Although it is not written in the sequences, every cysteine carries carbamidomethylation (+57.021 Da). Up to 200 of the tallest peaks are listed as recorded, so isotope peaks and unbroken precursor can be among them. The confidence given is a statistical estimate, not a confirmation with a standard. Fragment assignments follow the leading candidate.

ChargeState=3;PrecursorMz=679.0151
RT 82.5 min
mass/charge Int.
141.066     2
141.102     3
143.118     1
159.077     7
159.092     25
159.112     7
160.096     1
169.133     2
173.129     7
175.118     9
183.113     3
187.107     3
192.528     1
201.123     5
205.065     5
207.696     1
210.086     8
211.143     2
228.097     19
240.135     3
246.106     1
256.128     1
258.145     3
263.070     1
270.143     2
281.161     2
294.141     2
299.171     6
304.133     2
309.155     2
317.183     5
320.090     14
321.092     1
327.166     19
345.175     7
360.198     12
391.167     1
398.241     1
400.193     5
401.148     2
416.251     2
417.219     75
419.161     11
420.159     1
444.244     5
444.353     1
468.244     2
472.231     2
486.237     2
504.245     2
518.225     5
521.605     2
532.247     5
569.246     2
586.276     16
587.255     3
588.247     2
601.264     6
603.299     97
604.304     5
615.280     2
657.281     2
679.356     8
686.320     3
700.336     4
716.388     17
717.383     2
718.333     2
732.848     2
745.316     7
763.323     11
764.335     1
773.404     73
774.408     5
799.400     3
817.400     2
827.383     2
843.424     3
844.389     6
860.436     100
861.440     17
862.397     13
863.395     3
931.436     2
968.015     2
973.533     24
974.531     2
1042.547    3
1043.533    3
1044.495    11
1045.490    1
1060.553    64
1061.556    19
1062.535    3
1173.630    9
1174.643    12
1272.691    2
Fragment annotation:
ion	m/z
y1 +R	175.118
y3 +GQ	360.198
y4 +G	417.219
y5 +W	603.299
y6 +L	716.388
y7 +G	773.404
y8 +S	860.436
y10 +SL	1060.553
y11 +L	1173.630
y12 +V	1272.691
b2 +AS	159.077
b3 +S	246.106
b4 +V	345.175
b5 +V	444.244
b8 +DGM[+15.9949]	763.323
b9 +V	862.397
y4-NH3	400.193
y5-NH3	586.276
y10-H2O	1042.547
y10-NH3	1043.533
b2-H2O	141.066
b3-H2O	228.097
b4-H2O	327.166
b8-H2O	745.316
b9-H2O	844.389
b11-H2O	1044.495
a4	317.183
a5	416.251
int(SV-CO)	159.112
int(LS-CO)	173.129
int(LS-H2O)	183.113
int(SV)	187.107
int(LS)	201.123
int(GM[+15.9949])	205.065
int(LSG-H2O)	240.135
int(LSG)	258.145
int(GM[+15.9949]V)	304.133
int(DGM[+15.9949])	320.090
int(VDGM[+15.9949])	419.161
imm(W)	159.092
imm(W)+i	160.096
int(DGM[+15.9949])+i	321.092
y5+i	604.304
y7+i	774.408
y8+i	861.440
b9+i	863.395
b11-H2O+i	1045.490
y10+i	1061.556
y11+i	1174.643
Suggested sequence: ASSVVDGM[+15.9949]VLSLSGLWGGQR (prob. 99%)
Modifications: oxidation on M8
Formula: C87H143N25O29S
Monoisotopic mass: 2034.0204 Da
Precursor mass error: +1.5 ppm
Share of listed intensity explained: 84%
Source protein: NAD(P)-binding domain-containing protein (SMACR_05872, A0A8S8ZKC5)
Organism: Sordaria macrospora
Order not fixed by the main ion series: A1-S2, D6-M8, S11-L12, G18-Q19

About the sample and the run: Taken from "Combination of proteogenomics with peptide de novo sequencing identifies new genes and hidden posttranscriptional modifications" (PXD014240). Organism(s): Sordaria macrospora. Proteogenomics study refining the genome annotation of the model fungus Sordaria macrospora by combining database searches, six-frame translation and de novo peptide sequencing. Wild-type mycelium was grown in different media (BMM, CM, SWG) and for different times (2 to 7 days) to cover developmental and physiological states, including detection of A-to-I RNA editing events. The sample: strain: R19027 (wild type); genotype: wild type; genome: PRJNA391581; material: mycelium; time: 7 days; medium: BMM liquid medium; method: trypsin digestion, pH 8. Digestion was done with trypsin.